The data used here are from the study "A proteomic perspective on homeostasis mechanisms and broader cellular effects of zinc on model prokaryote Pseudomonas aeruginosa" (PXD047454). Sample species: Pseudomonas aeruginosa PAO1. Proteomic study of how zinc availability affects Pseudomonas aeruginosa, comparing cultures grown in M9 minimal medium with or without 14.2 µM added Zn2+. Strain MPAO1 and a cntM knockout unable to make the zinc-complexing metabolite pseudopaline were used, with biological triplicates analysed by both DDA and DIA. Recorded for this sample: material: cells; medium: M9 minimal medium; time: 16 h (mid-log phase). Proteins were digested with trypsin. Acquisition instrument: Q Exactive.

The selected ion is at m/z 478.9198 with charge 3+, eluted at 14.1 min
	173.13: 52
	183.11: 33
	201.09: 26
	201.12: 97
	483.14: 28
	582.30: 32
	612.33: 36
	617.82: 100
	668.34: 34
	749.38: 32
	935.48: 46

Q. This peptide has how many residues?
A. The peptide is 13 residues long.

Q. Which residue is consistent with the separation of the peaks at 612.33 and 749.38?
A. Here the gap is 137.05, a match for histidine (H) with its residue mass of 137.06.

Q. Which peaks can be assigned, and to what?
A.
ion	m/z
y5	612.33
y6	749.38
y8	935.48
y10++	582.30
y11++	617.82
y12++	668.34
b2	201.12
b2-H2O	183.11
a2	173.13
internal AE	201.09

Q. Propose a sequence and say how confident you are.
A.
* VTAEVVSHGRHDK, confident, 99%

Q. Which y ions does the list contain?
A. y5, y6, y8, y10, y11 and y12.

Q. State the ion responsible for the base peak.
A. It is y11++ at m/z 617.82: the last 11 residues (AEVVSHGRHDK), charge 2+.

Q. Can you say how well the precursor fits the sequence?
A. Calculated m/z: 478.9198; error: 0.0 ppm.